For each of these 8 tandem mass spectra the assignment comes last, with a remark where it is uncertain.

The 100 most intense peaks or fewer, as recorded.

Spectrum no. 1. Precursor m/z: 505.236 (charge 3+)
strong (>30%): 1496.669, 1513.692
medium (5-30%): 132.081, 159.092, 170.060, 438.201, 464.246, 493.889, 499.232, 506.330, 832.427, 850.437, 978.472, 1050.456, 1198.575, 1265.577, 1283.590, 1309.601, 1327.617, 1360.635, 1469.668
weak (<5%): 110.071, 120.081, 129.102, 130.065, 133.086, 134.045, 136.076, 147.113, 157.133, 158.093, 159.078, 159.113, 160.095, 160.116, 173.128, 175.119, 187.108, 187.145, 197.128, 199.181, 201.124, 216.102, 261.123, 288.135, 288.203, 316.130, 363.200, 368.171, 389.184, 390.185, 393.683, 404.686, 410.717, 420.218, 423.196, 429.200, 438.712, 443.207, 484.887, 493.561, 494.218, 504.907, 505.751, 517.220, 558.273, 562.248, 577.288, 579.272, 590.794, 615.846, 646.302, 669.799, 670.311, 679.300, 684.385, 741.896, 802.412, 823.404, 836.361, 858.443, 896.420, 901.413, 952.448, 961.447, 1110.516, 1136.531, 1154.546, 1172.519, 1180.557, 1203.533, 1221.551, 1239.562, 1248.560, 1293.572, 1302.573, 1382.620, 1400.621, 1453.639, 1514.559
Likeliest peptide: unassigned

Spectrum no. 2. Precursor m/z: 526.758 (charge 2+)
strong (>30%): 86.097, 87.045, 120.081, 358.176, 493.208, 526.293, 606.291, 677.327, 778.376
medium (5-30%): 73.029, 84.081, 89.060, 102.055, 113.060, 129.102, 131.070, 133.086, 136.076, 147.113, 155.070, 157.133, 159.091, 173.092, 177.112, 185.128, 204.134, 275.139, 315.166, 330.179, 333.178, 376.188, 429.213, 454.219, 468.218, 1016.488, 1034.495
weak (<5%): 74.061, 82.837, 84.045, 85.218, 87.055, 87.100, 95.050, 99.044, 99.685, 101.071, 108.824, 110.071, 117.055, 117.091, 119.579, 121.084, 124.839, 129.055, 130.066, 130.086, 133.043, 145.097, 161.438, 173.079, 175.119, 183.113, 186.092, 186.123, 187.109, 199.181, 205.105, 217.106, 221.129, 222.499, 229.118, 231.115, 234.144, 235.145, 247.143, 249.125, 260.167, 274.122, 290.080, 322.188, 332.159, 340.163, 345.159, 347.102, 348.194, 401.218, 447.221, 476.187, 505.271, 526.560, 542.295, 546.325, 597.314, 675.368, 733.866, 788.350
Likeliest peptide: [+27.9949]-VFTAIC[+57.0215]EGK
Match probability: 90%
Calculated monoisotopic mass: 1051.5008 Da
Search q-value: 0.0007
Order taken from the database: V1-F2
Peak labels: imm(T) = 74.061 | imm(E-18) = 84.045 | imm(K-17) = 84.081 | imm(L/I) = 86.097 | imm(L/I) M+1 = 87.100 | imm(E) = 102.055 | imm(F) = 120.081 | imm(F) M+1 = 121.084 | y1-18 = 129.102 | y1-17 = 130.086 | imm(C(cam)) = 133.043 | int. TA-28 = 145.097 | y1 = 147.113 | int. AI-28 = 157.133 | int. TA = 173.092 | int. AI = 185.128 | y2-18 = 186.123 | y2-17 = 187.109 | y2 = 204.134 | int. FT-28 = 221.129 | int. FT-18 = 231.115 | a2 = 247.143 | int. FT = 249.125 | int. IC[+57.0215] = 274.122 | b2 = 275.139 | int. C[+57.0215]E = 290.080 | y3-18 = 315.166 | y3 = 333.178 | int. AIC[+57.0215] = 345.159 | int. C[+57.0215]EG = 347.102 | a3 = 348.194 | b3-18 = 358.176 | b3 = 376.188 | b4-18 = 429.213 | b4 = 447.221 | y8-18(2+) = 454.219 | y4 = 493.208 | b5-18 = 542.295 | y5 = 606.291 | y6 = 677.327 | y7 = 778.376

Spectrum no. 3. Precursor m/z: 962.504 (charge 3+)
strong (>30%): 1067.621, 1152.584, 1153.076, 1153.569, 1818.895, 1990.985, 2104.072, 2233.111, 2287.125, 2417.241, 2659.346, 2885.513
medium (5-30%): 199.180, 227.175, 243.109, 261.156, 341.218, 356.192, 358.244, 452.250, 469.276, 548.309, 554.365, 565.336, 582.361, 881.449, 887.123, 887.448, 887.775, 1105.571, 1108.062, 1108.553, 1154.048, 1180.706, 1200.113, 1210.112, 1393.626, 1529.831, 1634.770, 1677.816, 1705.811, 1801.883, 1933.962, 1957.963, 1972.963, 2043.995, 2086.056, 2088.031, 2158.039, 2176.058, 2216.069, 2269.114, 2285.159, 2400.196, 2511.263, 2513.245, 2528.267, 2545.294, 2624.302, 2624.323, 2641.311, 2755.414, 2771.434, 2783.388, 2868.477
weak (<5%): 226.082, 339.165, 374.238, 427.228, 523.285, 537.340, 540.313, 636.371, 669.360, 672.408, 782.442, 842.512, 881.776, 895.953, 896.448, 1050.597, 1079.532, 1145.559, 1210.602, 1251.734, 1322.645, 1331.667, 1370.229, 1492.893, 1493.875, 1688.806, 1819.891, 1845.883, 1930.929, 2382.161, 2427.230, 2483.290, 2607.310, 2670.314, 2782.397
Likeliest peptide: LLNQLAEIGNSSDLQALPQGLANLLNK plus a calcium ion in place of two protons (+37.947 Da), site not determined
Match probability: 90%
Peak labels: a2 = 199.180 | b2 = 227.175 | int. NQ = 243.109 | y2 = 261.156 | b3 = 341.218 | int. LNQ = 356.192 | y3 = 374.238 | int. NQLA = 427.228 | b4-17 = 452.250 | b4 = 469.276 | a5 = 554.365 | b5-17 = 565.336 | b5 = 582.361 | b6-17 = 636.371 | y6 = 672.408 | b7 = 782.442 | y8 = 842.512 | y25(3+) = 887.123 | y10-17 = 1050.597 | y10 = 1067.621 | y21-18(2+) = 1108.062 | y22(2+) = 1152.584 | y22(2+) M+1 = 1153.076 | y22(2+) M+2 = 1153.569 | y11 = 1180.706 | y23-18(2+) = 1200.113 | y12 = 1251.734 | b13 = 1393.626 | y14 = 1492.893 | b15 = 1634.770 | a16 = 1677.816 | b16 = 1705.811 | b17-17 = 1801.883 | b17 = 1818.895 | b17 M+1 = 1819.891 | y18 = 1933.962 | y19-18 = 1972.963 | y19 = 1990.985 | b19 = 2043.995 | y20-18 = 2086.056 | y20 = 2104.072 | y21-17 = 2216.069 | y21 = 2233.111 | b22 = 2285.159 | y22-17 = 2287.125 | b23-17 = 2382.161 | y23-17 = 2400.196 | y23 = 2417.241 | y24-17 = 2528.267 | y24 = 2545.294 | y25-18 = 2641.311 | y25 = 2659.346 | y26-17 = 2755.414 | precursor = 2885.513

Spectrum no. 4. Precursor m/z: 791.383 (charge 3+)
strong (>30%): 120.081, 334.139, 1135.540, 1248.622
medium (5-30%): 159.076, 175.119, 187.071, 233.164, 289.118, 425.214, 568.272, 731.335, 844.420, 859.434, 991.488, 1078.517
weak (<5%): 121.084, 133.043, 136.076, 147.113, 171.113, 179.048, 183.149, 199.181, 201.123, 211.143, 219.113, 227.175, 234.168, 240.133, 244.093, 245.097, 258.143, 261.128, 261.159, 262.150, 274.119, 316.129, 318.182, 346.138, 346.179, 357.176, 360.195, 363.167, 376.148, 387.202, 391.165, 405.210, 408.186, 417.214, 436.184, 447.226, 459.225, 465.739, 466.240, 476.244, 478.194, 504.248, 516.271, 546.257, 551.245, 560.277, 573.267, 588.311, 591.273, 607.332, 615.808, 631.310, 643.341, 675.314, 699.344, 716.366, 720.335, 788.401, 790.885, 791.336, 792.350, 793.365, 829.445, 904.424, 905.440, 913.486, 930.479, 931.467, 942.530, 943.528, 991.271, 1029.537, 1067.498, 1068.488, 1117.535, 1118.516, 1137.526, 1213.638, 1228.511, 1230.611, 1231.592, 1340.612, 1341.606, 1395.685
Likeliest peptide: LM[+15.9949]AAGNTLAAVLC[+57.0215]YIC[+57.0215]AGNVDR at M+3
Match probability: 85%
Runners-up: LM[+15.9949]AAGNTLAAVLC[+57.0215]YIC[+57.0215]AGN[+0.9840]VDR at M+2 (confidence 5%)
The 1 Da shift has two readings: isotope or deamidation.
Calculated monoisotopic mass: 2368.1338 Da
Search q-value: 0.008
Order taken from the database: L1-M2, A3-T7, L12-C13, I15-C16, G18-D21
Peak labels (first sequence): imm(C(cam)) = 133.043 | imm(Y) = 136.076 | y1 = 175.119 | b2 = 261.128 | y5 = 560.277 | y6 = 631.310 | b7 = 675.314 | y12(2+) = 720.335 | b8 = 788.401 | b9 = 859.434 | y8 = 904.424 | b10 = 930.479 | b11 = 1029.537 | y9 = 1067.498 | y11 = 1340.612 | y11 M+1 = 1341.606

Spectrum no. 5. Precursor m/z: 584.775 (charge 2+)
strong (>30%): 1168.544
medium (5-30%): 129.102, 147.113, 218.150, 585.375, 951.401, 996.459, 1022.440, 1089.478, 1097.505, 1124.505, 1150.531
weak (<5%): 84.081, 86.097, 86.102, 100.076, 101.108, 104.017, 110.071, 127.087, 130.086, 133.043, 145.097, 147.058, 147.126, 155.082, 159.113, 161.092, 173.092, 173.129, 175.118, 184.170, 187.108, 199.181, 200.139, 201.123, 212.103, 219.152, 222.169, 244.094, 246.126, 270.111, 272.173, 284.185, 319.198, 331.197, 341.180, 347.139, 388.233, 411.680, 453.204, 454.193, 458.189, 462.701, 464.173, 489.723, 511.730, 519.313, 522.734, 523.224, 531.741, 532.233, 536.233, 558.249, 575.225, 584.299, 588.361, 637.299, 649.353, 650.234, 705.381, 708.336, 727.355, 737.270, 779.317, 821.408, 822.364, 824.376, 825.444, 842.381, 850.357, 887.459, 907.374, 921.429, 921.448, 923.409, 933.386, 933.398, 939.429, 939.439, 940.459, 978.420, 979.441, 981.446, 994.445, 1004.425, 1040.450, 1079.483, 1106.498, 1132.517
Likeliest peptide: ATGPDGESLTAK + a sodium ion in place of a proton (+21.982 Da) (site open)
Match probability: 90%
Peak labels: imm(K-17) = 84.081 | imm(L/I) = 86.097 | imm(K) = 101.108 | y1-18 = 129.102 | y1-17 = 130.086 | a2 = 145.097 | y1 = 147.113 | b2-18 = 155.082 | b2 = 173.092 | y2-18 = 200.139 | y2-17 = 201.123 | b3-18 = 212.103 | y2 = 218.150 | y2 M+1 = 219.152 | y3 = 319.198 | b5 = 464.173 | y5 = 519.313 | b7 = 650.234 | y7 = 705.381 | b8 = 737.270 | a9 = 822.364 | y8-18 = 824.376 | y8 = 842.381 | b9 = 850.357 | y9-18 = 921.429 | a10 = 923.409 | b10-18 = 933.398 | y9 = 939.439 | b10 = 951.401 | y10-17 = 979.441 | a11 = 994.445 | y10 = 996.459 | b11-18 = 1004.425 | b11 = 1022.440 | y11 = 1097.505 | precursor = 1168.544

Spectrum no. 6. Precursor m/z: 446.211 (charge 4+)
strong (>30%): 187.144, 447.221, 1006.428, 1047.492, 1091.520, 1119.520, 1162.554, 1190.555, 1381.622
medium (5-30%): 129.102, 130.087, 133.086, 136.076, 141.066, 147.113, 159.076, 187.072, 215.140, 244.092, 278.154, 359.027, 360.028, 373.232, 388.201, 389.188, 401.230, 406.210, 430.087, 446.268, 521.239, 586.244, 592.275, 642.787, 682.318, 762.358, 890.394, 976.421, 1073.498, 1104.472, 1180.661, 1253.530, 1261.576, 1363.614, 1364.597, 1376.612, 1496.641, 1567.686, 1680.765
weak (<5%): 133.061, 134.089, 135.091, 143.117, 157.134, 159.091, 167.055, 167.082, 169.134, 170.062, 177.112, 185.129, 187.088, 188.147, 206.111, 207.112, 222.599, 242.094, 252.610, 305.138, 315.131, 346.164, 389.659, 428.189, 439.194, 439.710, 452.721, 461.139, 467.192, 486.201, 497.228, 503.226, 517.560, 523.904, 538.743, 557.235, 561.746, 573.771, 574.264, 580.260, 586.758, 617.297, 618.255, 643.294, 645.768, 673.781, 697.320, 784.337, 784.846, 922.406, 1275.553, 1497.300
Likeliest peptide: no peptide assigned

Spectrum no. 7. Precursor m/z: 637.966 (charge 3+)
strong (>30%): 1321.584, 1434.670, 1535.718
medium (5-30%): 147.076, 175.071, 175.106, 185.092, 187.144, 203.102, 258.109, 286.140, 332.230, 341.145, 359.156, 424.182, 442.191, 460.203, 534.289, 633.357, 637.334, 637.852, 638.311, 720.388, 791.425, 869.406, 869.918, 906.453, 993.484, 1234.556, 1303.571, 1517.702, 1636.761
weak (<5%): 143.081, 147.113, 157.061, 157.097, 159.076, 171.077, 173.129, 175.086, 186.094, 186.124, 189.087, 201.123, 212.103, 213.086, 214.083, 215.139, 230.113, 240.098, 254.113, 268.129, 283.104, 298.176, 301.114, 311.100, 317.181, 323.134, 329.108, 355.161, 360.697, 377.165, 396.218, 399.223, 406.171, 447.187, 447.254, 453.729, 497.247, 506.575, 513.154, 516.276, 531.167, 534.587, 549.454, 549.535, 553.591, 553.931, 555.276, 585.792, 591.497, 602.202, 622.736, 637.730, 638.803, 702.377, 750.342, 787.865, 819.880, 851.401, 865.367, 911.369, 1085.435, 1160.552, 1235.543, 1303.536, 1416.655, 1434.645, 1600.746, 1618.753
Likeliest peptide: SST[-18.0106]TTISDGSSDASVSDGKK
Match probability: 45%
Runners-up: SSTTTISD[-18.0106]GSSDASVSDGKK (confidence 20%); SSTTT[-18.0106]ISDGSSDASVSDGKK (confidence 10%); SSTT[-18.0106]TISDGSSDASVSDGKK (confidence 10%); none of these (confidence 15%)
The site of the modification is ambiguous.
Peak labels (first sequence): int. ST[-18.0106]-28 = 143.081 | a2 = 147.076 | y1 = 147.113 | b2-18 = 157.061 | int. T[-18.0106]T-28 = 157.097 | int. AS = 159.076 | int. ST[-18.0106] = 171.077 | int. IS-28 = 173.129 | b2 = 175.071 | int. TT-28 = 175.106 | int. T[-18.0106]T = 185.092 | int. T[-18.0106]T M+1 = 186.094 | int. GK = 186.124 | int. TI-28 = 187.144 | int. IS = 201.123 | int. TT = 203.102 | int. TI = 215.139 | a3 = 230.113 | b3-18 = 240.098 | b3 = 258.109 | int. T[-18.0106]TT-18 = 268.129 | int. T[-18.0106]TT = 286.140 | y6(2+) = 317.181 | y3 = 332.230 | b4-18 = 341.145 | b4 = 359.156 | y7(2+) = 360.697 | y8(2+) = 396.218 | int. T[-18.0106]TTI = 399.223 | b5-18 = 442.191 | y4 = 447.254 | y9(2+) = 453.729 | b5 = 460.203 | y10(2+) = 497.247 | y5-18 = 516.276 | y5 = 534.289 | b6-18 = 555.276 | y6 = 633.357 | y7-18 = 702.377 | y7 = 720.388 | y8 = 791.425 | y18(2+) = 869.406 | y9 = 906.453 | y10 = 993.484 | y13-18 = 1234.556 | y13-17 = 1235.543 | y14-18 = 1321.584 | y15-18 = 1434.670 | y16-18 = 1535.718 | y17-18 = 1636.761

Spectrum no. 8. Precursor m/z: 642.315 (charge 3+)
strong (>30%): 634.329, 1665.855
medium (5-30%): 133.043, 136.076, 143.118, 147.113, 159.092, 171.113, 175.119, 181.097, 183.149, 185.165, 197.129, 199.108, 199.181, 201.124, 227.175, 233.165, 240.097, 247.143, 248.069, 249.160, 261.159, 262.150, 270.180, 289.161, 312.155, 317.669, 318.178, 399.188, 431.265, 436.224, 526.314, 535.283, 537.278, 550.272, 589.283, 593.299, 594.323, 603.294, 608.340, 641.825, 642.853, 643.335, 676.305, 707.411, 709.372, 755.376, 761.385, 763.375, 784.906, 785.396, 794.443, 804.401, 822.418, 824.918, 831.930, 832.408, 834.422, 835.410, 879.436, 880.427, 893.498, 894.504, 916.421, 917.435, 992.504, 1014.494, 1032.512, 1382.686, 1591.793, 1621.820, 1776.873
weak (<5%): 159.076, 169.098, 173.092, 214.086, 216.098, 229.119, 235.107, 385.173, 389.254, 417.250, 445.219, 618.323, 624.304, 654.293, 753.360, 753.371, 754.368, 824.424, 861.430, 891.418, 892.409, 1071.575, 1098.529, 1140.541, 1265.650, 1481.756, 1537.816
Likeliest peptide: VAVFIDC[+57.0215]SPTAEPTFGGR at M+1
Match probability: 99%
Calculated monoisotopic mass: 1922.9196 Da
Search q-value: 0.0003
Order taken from the database: V1-A2, I5-S8, P9-A11, T14-F15
Peak labels: imm(C(cam)) = 133.043 | a2 = 143.118 | b2 = 171.113 | y1 = 175.119 | b3 = 270.180 | y3 = 289.161 | y6(2+) = 317.669 | a4 = 389.254 | int. PTAE = 399.188 | b4 = 417.250 | int. AVFI = 431.265 | y5 = 537.278 | y6 = 634.329 | y7 = 763.375 | y10-18 = 1014.494 | y10 = 1032.512

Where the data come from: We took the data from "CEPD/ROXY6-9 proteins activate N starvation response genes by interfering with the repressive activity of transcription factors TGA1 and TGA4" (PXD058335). The sample was taken from Arabidopsis thaliana. Digestion protease: trypsin. Tandem mass spectra were obtained on Q Exactive HF. Where isotope peaks gave a fragment's charge, it was converted to its singly charged m/z.